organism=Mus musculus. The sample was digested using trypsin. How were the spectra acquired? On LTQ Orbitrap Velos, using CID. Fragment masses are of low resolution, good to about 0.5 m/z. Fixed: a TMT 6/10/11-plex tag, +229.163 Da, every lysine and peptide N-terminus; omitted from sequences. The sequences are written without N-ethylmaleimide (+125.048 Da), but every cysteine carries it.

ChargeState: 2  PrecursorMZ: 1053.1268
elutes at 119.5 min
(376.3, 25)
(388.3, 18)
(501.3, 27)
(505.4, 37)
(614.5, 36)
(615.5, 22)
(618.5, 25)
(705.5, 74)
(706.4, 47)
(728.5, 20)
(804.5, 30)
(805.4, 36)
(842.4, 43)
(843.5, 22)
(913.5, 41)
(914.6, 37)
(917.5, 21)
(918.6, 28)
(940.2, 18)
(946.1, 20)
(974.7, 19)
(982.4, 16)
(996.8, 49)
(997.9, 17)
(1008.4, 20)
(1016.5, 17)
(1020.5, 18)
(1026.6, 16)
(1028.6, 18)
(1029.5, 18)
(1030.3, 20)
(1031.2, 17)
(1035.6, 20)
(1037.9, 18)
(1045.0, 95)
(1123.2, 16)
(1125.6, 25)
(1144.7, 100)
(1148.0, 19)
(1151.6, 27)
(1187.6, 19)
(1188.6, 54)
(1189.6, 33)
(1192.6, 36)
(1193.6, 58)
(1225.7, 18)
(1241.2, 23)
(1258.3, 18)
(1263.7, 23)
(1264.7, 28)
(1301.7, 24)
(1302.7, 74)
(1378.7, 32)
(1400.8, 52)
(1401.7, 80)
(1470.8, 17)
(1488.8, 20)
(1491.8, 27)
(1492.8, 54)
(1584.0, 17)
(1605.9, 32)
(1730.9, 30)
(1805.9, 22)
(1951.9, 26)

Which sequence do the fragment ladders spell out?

The neutral mass calculated from the precursor m/z 1053.1268 and charge 2+ is 2104.239 Da.

y ions in order from the C-terminus, measured from water plus a proton (19.018):
y1 376.3: +357.3 = K(+229.16)
y2 505.4: +129.1 = E
y3 618.5: +113.1 = L/I
y4 705.5: +87.0 = S
y5 804.5: +99.0 = V
y6 917.5: +113.0 = L/I
y8 1192.6: +275.1 = possibly F + Q, or M(+15.99) + Q
y9 1263.7: +71.1 = A
y 1491.8: +228.1 = a gap of unknown composition
From the final y ion to the full peptide (MH+): 613.4 = possibly C(+125.05) + R, after taking off the terminal +229.16

From a start of one proton (1.007), the b ions read from the N-terminal end:
b2 388.3: +387.3 = possibly A + S, or G + T, after taking off the terminal +229.16
b3 501.3: +113.0 = L/I
b4 614.5: +113.2 = L/I
b5 728.5: +114.0 = N
b6 842.4: +113.9 = N
b7 913.5: +71.1 = A
b9 1188.6: +275.1 = possibly F + Q, or M(+15.99) + Q
b10 1301.7: +113.1 = L/I
b11 1400.8: +99.1 = V

So far the sequence reads {387.3}LLNNA{275.1}LVSLEK, with masses in place of the unread parts. Leu and Ile weigh the same, so both are written L.

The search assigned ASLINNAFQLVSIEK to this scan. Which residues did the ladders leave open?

- [TMT6plex]-AS: calculated 387.232, observed 387.3
- FQ: calculated 275.127, observed 275.1
Its calculated mass is 2104.230 Da, and the precursor gives 2104.239.

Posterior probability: 99%
Peak annotations:
m/z 376.3: y1
m/z 505.4: y2
m/z 618.5: y3
m/z 705.5: y4
m/z 804.5: y5
m/z 917.5: y6
m/z 1192.6: y8
m/z 1263.7: y9
m/z 1491.8: y11
m/z 388.3: b2
m/z 501.3: b3
m/z 614.5: b4
m/z 728.5: b5
m/z 842.4: b6
m/z 913.5: b7
m/z 1188.6: b9
m/z 1301.7: b10
m/z 1400.8: b11
m/z 1028.6: y7-NH3
m/z 1470.8: b12-NH3
m/z 1584.0: b13-NH3
m/z 1045.0: precursor-NH3 2+
m/z 843.5: b6 iso1
m/z 1189.6: b9 iso1